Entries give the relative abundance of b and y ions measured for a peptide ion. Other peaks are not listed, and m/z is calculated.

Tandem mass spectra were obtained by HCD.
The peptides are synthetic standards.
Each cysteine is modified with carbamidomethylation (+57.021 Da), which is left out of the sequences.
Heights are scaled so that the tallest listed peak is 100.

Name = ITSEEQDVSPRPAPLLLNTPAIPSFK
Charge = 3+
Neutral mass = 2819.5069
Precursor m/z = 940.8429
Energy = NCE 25
m/z;Abundance;assignment
147.1128;4;y1
215.1390;33;b2
294.1812;4;y2
380.2236;6;y7++
431.2137;11;b4
478.2660;78;y4
560.2562;15;b5
591.3501;5;y5
688.3148;15;b6
705.8466;4;b13++
705.9214;5;y13++
754.3730;5;b14++
759.4399;68;y7
789.9663;4;y15++
803.3417;14;b7
810.9150;18;b15++
860.4876;27;y8
867.4570;27;b16++
902.4102;19;b8
916.5433;56;y17++
923.9991;17;b17++
960.0593;100;y18++
974.5306;45;y9
981.0206;10;b18++
1009.5935;33;y19++
1031.5444;18;b19++
1067.1069;41;y20++
1087.6146;24;y10
1131.1362;32;y21++
1195.6576;28;y22++
1200.6987;7;y11
1260.1788;15;y23++
1303.6948;53;y24++
1354.2188;9;y25++
1410.6859;6;b13

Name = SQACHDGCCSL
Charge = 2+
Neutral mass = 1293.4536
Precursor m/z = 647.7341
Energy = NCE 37
m/z;Abundance;assignment
110.0706;22;imm(H)
132.1019;42;y1
216.0979;100;b2
219.1339;43;y2
287.1350;48;b3
584.2245;28;b5
699.2515;14;b6
756.2729;30;b7
848.3026;14;y7
916.3036;21;b8
1008.3332;13;y8
1079.3704;20;y9

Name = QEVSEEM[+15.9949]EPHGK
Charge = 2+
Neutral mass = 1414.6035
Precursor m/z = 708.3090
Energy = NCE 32
m/z;Abundance;assignment
204.1343;41;y2
258.1085;56;b2
357.1768;18;b3
438.2459;85;y4
530.2242;18;y9++
567.2885;14;y5
714.3239;15;y6
843.3665;41;y7
972.4091;17;y8
1059.4412;100;y9
1158.5095;51;y10

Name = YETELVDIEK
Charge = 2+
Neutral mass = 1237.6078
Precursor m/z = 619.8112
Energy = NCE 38
m/z;Abundance;assignment
147.1128;45;y1
276.1554;58;y2
293.1132;100;b2
389.2395;60;y3
394.1609;13;b3
504.2664;89;y4
523.2035;2;b4
603.3348;52;y5
636.2875;1;b5
716.4189;45;y6
845.4615;17;y7
946.5092;47;y8
1075.5518;8;y9

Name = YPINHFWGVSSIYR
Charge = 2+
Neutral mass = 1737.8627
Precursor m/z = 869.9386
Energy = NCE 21
m/z;Abundance;assignment
175.1190;16;y1
261.1234;13;b2
374.2074;11;b3
488.2504;39;b4
625.3093;94;b5
626.3171;20;y10++
683.3386;83;y11++
739.8806;23;y12++
772.3777;61;b6
781.4203;59;y7
788.4070;82;y13++
958.4570;21;b7
967.4996;70;y8
1114.5469;100;b9
1114.5680;100;y9
1251.6270;50;y10
1365.6698;19;y11

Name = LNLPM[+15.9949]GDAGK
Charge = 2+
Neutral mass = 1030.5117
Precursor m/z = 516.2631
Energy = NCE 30
m/z;Abundance;assignment
147.1128;22;y1
204.1343;7;y2
228.1343;99;b2
275.1714;6;y3
341.2183;13;b3
346.1576;24;y7++
402.6996;16;y8++
447.2198;9;y5
594.2552;7;y6
691.3079;100;y7
804.3920;24;y8
918.4349;9;y9

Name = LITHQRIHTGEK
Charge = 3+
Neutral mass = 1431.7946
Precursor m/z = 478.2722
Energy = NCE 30
m/z;Abundance;assignment
147.1128;10;y1
227.1754;10;b2
434.2245;6;y4
484.7672;5;y8++
553.2967;17;y9++
603.8206;100;y10++
643.8518;7;b11++
660.3625;25;y11++

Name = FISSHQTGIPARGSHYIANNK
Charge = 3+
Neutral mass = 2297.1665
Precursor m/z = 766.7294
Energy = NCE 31
m/z;Abundance;assignment
147.1128;66;y1
261.1557;93;y2
261.1598;93;b2
375.1987;50;y3
446.2358;54;y4
572.2827;27;b5
664.3469;53;y12++
700.3413;21;b6
749.3997;83;y14++
788.9026;65;b15++
799.9235;80;y15++
801.3890;18;b7
863.9528;58;y16++
870.4343;65;b16++
932.4822;35;y17++
971.4945;33;b9
975.9983;28;y18++
1019.5143;100;y19++
1019.5163;100;b19++
1327.6865;28;y12